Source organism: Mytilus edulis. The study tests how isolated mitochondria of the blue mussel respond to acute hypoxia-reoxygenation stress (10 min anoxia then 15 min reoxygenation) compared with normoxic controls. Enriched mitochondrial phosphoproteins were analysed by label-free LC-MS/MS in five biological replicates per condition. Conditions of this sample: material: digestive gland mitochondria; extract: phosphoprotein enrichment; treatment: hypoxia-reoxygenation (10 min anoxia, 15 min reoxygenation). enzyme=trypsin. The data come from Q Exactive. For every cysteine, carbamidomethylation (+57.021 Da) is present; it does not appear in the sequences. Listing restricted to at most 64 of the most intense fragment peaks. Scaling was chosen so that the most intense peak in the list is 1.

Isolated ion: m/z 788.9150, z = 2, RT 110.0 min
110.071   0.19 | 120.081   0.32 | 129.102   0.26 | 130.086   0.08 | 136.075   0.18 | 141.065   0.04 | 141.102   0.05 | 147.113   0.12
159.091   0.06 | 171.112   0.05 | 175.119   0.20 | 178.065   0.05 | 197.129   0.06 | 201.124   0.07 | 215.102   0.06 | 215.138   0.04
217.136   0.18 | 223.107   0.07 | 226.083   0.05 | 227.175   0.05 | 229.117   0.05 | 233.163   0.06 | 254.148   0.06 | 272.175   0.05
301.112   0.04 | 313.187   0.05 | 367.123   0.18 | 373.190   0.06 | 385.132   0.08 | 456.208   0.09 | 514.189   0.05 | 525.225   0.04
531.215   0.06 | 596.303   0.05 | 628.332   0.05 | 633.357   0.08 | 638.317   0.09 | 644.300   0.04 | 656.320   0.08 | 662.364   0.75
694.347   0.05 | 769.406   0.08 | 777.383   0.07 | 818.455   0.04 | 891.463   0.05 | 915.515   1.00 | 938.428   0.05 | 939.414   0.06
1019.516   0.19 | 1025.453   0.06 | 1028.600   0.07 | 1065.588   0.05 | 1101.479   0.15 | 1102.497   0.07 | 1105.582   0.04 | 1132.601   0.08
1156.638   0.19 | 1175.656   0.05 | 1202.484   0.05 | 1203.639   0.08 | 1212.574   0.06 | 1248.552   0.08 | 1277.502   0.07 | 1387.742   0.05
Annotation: 120.081 immonium F; 129.102 y1-H2O; 130.086 y1-NH3; 147.113 y1; 226.083 b2-H2O; 254.148 internal-PGV; 301.112 b3; 385.132 b4-NH3; 456.208 internal-PGVSD; 531.215 b5-H2O; 644.300 b6-H2O; 662.364 y6; 818.455 y8; 915.515 y9; 1028.600 y10; 1175.656 y11
Putative peptide: QDGTFLPGVSDSIIK [near certain, 99%]
Modifications: none; Calculated mass: 1575.8144 Da; Matched intensity: 45%; Backbone bonds with an ion: 7 of 14; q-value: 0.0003; Source protein: glutamate carboxypeptidase II (MEDL_49716, A0A8S3TTS9); Organism: Mytilus edulis; Measured neutral mass: 1575.815 Da; Order not fixed by the main ion series: Q1-G3, G8-V9, S10-I14